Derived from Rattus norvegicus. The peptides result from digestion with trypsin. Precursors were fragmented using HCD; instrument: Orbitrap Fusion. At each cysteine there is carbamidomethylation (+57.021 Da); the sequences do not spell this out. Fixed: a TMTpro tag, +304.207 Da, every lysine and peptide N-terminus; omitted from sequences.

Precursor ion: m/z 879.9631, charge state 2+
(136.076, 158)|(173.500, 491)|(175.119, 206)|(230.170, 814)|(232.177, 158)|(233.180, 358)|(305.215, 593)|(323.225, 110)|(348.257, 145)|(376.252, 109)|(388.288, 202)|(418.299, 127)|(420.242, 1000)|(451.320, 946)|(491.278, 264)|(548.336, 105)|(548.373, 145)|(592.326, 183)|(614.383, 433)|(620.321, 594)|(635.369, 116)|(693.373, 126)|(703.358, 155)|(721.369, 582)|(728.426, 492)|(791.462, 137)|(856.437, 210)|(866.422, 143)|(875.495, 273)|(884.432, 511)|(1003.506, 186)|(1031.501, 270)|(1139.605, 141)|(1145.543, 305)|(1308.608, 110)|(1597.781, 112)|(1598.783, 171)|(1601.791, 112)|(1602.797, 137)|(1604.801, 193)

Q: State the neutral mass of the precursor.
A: Subtract 1.00728 from the m/z and multiply the result by 2: 1757.912 Da.

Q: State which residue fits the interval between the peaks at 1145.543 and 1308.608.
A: A residue mass of 163.063, that of tyrosine (Y), matches the observed gap of 163.065.

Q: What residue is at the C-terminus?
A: K (lysine).

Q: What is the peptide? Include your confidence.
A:
1. DAETYFNYK: 0.99

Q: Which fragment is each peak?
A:
136.08	imm. Y
305.22	intact tag
420.24	b1+
451.32	y1+
491.28	b2+
592.33	a3+
614.38	y2+
620.32	b3+
693.37	a4+
703.36	b4-H2O+
721.37	b4+
728.43	y3+
856.44	a5+
866.42	b5-H2O+
875.50	y4+
884.43	b5+
1003.51	a6+
1031.50	b6+
1139.61	y6+
1145.54	b7+
1308.61	b8+

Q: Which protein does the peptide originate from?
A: Voltage-dependent calcium channel gamma-5 subunit (Cacng5, Q8VHW8), residues 166 to 174 (not unique: other genes encoding it, 1).

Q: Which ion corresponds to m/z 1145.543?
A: m/z: 1145.543 | Ion: b7+ | Description: the first 7 residues (DAETYFN), charge 1+